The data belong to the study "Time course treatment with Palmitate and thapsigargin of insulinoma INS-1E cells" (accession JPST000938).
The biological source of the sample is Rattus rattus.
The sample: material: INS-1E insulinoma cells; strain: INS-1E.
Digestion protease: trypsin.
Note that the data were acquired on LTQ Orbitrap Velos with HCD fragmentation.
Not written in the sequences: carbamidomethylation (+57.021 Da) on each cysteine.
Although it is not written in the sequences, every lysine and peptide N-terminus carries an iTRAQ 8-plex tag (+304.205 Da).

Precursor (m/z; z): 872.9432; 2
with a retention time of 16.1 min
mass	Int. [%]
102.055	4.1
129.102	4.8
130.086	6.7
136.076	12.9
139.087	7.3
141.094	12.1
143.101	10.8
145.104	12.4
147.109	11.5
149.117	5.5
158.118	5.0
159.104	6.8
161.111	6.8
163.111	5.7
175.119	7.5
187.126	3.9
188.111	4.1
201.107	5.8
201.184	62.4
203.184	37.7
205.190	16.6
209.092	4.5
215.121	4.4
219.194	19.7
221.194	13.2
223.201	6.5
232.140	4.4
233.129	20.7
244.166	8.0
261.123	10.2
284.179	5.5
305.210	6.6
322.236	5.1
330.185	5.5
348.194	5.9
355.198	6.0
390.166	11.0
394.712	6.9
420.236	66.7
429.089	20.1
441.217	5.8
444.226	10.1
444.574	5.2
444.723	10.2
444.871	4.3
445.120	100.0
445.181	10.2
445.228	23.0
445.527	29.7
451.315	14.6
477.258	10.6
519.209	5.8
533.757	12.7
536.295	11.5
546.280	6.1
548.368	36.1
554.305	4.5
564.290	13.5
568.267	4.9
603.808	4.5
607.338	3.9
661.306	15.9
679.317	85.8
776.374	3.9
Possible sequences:
  DGSDPYEEPK, 99%
PTMs: only the fixed ones | Elemental formula: C62[13C]14H117N17[15N]2O27 | Share of listed intensity explained: 33% | Bonds covered: 7 of 9 | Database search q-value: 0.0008 | Observed mass: 1743.872 Da | Residues the ladder does not order: Y6-E8
Assigned peaks:
- imm(E), 102.06
- imm(Y), 136.08
- tag ion, 305.21
- int PYE, 390.17
- b1, 420.24
- y1, 451.32
- b2, 477.26
- int PYEE, 519.21
- a3, 536.30
- b3-H2O, 546.28
- y2, 548.37
- b3, 564.29
- b4-H2O, 661.31
- b4, 679.32
- b5, 776.37